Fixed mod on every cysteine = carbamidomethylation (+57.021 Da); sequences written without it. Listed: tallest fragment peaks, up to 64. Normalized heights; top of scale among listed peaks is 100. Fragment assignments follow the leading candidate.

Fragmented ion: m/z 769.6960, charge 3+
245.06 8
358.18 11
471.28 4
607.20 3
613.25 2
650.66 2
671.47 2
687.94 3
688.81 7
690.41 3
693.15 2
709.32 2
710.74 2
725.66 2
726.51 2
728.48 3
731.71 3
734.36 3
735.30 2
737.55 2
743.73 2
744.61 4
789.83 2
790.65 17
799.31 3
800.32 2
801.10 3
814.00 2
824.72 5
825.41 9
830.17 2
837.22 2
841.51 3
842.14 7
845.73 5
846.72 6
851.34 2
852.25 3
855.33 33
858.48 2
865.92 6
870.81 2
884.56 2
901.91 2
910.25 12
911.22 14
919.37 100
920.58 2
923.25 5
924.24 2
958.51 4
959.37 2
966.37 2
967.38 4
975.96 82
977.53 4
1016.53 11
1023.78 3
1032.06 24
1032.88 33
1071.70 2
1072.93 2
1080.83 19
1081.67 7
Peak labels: 690.41: y12(2+), 790.65: y14(2+) +AE, 855.33: y15(2+) +E, 919.37: y16(2+) +Q, 1032.06: y18(2+) +LL, 245.06: b2 +DE, 358.18: b3 +L, 471.28: b4 +L, 728.48: b6 +QE, 799.31: b7 +A, 830.17: b14(2+), 1080.83: b19(2+)
Sequence: DELLQEAEAYARRIADGEEE
ID confidence: near certain
Mods: none | Chemical formula: C96H151N27O39 | Theoretical neutral mass: 2306.0662 Da | Error: -0.0 ppm | Intensity explained: 43% | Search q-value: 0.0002

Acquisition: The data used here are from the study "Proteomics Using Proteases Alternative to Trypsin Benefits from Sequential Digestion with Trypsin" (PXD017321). The sample was sourced from Schizosaccharomyces pombe OY26. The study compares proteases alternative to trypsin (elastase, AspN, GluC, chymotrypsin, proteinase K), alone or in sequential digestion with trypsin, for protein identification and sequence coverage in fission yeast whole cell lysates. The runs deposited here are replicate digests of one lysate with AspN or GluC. Recorded for this sample: strain: oy26; material: whole cell lysate; extract: in-gel digest with AspN. Cleaved with Asp-N. Measured on LTQ Orbitrap Elite (CID). Fragments were measured at unit resolution, so match them within 0.5 m/z.